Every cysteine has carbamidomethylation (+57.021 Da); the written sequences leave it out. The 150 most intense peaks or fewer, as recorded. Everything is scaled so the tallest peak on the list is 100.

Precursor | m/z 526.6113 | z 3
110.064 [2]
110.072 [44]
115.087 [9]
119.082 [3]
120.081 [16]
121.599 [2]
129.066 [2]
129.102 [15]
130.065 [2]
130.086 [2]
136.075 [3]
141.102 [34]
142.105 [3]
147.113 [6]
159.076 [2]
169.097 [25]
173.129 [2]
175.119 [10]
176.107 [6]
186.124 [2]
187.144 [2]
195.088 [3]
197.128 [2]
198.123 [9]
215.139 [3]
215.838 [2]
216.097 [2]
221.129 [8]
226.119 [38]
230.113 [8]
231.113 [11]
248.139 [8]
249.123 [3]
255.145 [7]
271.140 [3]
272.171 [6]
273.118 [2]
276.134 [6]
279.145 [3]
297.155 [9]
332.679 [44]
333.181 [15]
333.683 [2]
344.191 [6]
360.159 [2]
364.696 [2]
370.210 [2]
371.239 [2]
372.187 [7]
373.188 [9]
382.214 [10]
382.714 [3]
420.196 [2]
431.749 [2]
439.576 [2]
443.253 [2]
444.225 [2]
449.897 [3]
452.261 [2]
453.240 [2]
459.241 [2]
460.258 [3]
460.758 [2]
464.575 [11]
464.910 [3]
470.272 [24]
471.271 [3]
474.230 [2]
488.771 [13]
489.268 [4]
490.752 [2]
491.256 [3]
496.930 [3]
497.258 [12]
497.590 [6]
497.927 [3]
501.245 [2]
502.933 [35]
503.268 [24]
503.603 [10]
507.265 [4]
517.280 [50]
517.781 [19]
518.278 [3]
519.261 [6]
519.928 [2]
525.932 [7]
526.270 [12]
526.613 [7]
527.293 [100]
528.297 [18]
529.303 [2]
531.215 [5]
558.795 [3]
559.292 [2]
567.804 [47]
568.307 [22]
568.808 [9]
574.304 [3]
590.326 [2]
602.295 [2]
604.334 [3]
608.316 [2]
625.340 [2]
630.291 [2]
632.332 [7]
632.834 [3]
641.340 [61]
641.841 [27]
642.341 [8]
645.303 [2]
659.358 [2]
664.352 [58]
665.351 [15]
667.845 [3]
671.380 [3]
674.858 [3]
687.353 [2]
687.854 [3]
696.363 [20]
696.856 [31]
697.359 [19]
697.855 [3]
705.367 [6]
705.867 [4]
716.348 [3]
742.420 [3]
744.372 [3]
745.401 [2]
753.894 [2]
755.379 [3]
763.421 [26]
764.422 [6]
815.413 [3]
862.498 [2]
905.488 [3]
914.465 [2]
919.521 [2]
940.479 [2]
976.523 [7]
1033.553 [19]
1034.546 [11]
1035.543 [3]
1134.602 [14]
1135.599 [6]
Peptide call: APQFTGGGVVHGPTPR
Match confidence: 99%
PTMs: none; Molecular formula: C70H108N22O20; Calculated monoisotopic mass: 1576.8110 Da; Precursor error: +0.7 ppm; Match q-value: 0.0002; Source protein: Large ribosomal subunit protein uL4 (rplD, Q0RRS0); Protein positions: 94-109; Measured neutral mass: 1576.812 Da
Peak identities: y1 +R (175.119); y2 +P (272.171); y4 +PT (470.272); y6 +HG (664.352); y6^2 (332.679); y7 +V (763.421); y7^2 (382.214); y8 +V (862.498); y8^2 (431.749); y9^2 +G (460.258); y10^2 +G (488.771); y11 +G (1033.553); y11^2 (517.280); y12 +T (1134.602); y12^2 (567.804); y13^2 +F (641.340); y14^2 +Q (705.367); y15^2 +P (753.894); y15^3 (502.933); b2 +AP (169.097); b3 +Q (297.155); b4 +F (444.225); b6 +TG (602.295); b9 +GGV (815.413); b10 +V (914.465); y2-NH3 (255.145); y4-H2O (452.261); y12-H2O^2 (558.795); y13-H2O^2 (632.332); y14-H2O^2 (696.363); y14-NH3^2 (696.856); b3-H2O (279.145); a2 (141.102); prec^3 (526.613); int. TG (159.076); int. HG (195.088); int. PQ-CO (198.123); int. TGG (216.097); int. FT-CO (221.129); int. PQ (226.119); int. FT-H2O (231.113); int. QF-CO (248.139); int. FT (249.123); int. GGGV (271.140); int. TGGG (273.118); int. QF (276.134); int. PQF (373.188); Imm-H (110.072); Imm-F (120.081); a2 iso1 (142.105); y6^2 iso1 (333.181); y6^2 iso2 (333.683); y7^2 iso1 (382.714); y9^2 iso1 (460.758); y4 iso1 (471.271); y10^2 iso1 (489.268); y15^3 iso1 (503.268); y15^3 iso2 (503.603); y11^2 iso1 (517.781); y11^2 iso2 (518.278); y12-H2O^2 iso1 (559.292); y12^2 iso1 (568.307); y12^2 iso2 (568.808); y13-H2O^2 iso1 (632.834); y13^2 iso1 (641.841); y13^2 iso2 (642.341); y6 iso1 (665.351); y14-NH3^2 iso1 (697.359); y14-NH3^2 iso2 (697.855); y14^2 iso1 (705.867); y7 iso1 (764.422); y12 iso1 (1135.599)

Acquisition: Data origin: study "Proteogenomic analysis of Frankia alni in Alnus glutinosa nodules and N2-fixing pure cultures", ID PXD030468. Sample source (organism): Frankia alni. Proteogenomic comparison of the nitrogen-fixing actinobacterium Frankia alni in symbiosis (Alnus glutinosa root nodules, 21 days after inoculation) with nitrogen-replete pure cultures grown on propionate and ammonium. Proteins were quantified by spectral counting to find those more or less abundant in nodules. Conditions of this sample: strain: ACN14a. Proteolysis was carried out with trypsin. Instrument used: Q Exactive HF.